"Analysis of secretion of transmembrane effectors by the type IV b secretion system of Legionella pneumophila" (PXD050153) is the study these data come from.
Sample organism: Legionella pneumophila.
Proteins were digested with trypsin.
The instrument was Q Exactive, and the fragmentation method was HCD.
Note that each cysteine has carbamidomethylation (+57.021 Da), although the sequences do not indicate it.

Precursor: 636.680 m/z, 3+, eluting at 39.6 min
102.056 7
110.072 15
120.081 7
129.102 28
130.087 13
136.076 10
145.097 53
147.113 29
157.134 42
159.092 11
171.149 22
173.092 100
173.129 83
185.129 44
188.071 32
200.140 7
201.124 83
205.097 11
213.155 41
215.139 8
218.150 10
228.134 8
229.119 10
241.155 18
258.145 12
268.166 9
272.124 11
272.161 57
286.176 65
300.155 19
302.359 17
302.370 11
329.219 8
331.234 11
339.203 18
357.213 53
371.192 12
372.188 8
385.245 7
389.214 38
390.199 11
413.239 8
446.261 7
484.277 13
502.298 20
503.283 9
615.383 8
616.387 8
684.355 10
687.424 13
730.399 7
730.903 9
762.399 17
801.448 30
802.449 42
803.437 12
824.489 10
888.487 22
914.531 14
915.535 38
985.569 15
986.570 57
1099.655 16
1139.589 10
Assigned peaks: a2 at 173.129, b2 at 201.124, b3 at 272.161, y1 at 147.113, y1-18 at 129.102, y8 at 888.487, int. DLA at 300.155, y15(2+) at 762.399, immonium H at 110.072, y1-17 at 130.087, y3 at 331.234, int. GVD at 272.124, y11 at 1139.589, y13(2+) at 684.355, y2 at 218.150, y8-64 at 824.489, y15-64(2+) isotope at 730.903, int. IGG at 228.134, b4 at 385.245, y2-18 at 200.140, y4 at 446.261, y15-64(2+) at 730.399
Likeliest peptide: SLALGVDIGGHPM[+15.9949]VVDLAK
Confidence: near certain, 99%
Modifications: oxidation on M13
Calculated monoisotopic mass: 1907.0186 Da
Matched intensity: 33%
Bond coverage: 10 of 18
Precursor neutral mass: 1907.018 Da
Specificity: one end was not made by the enzyme
Order not shown by the fragments: S1-L2, G5-V6, D7-I8, G9-H11, P12-V15